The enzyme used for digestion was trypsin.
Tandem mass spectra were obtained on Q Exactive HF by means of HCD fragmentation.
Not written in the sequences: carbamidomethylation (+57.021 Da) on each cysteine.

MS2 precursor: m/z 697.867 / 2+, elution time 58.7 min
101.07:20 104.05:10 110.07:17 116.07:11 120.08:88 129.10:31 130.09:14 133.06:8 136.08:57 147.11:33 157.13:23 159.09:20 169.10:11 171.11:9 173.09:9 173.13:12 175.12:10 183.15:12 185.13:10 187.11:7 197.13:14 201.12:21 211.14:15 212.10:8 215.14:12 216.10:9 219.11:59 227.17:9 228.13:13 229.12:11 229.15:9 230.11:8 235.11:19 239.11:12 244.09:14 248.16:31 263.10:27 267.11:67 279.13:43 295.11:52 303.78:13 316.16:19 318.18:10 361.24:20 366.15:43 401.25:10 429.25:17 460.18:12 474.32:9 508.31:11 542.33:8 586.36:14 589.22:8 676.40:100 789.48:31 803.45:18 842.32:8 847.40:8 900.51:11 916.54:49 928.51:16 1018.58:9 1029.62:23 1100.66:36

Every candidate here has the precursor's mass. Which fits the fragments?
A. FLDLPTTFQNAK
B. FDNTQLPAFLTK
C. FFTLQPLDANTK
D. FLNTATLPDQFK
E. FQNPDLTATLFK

Result: B, FDNTQLPAFLTK. Matched b and y ions by option: 1 for A, 8 for B, 2 for C, 1 for D and 2 for E.

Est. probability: 99%
What each peak is: imm(Q) 101.07, imm(F) 120.08, y1-H2O 129.10, y1-NH3 130.09, y1 147.11, a2 235.11, y2 248.16, b2 263.10, int. PAF 316.16, y3 361.24, int. LPAF 429.25, b4-H2O 460.18, y4 508.31, b5-NH3 589.22, y6 676.40, y7 789.48, y8-NH3 900.51, y9 1018.58